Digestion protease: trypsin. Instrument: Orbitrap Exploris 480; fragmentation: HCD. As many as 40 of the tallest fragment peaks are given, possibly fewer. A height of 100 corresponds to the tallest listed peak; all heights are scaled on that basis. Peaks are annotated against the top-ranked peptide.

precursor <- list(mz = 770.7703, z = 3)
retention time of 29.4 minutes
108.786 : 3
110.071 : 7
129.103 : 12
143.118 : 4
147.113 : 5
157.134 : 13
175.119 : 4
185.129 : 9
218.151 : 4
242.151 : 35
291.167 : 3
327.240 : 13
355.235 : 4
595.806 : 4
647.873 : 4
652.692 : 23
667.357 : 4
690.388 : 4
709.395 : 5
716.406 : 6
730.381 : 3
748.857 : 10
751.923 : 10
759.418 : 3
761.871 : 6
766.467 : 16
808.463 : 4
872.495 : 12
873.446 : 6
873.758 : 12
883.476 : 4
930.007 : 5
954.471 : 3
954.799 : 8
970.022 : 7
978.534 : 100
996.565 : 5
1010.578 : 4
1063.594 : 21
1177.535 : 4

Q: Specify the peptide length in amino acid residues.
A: 22 residues long.

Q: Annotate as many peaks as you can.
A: 110.071 [imm. H]; 157.134 [a(2)]; 175.119 [y(1)]; 185.129 [b(2)]; 242.151 [b(3)]; 327.240 [a(4)]; 355.235 [b(4)]; 647.873 [y(12)^2]; 690.388 [b(13)-H2O^2]; 709.395 [y(20)^3]; 716.406 [y(13)^2]; 751.923 [y(14)^2]; 808.463 [b(8)]; 872.495 [y(16)^2]; 930.007 [y(17)^2]; 970.022 [y(18)-NH3^2]; 978.534 [y(18)^2]; 1010.578 [y(10)]; 1063.594 [y(20)^2]

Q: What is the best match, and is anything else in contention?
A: ALGLPDQIAHRQPFPGPGLAVR, confident, 99%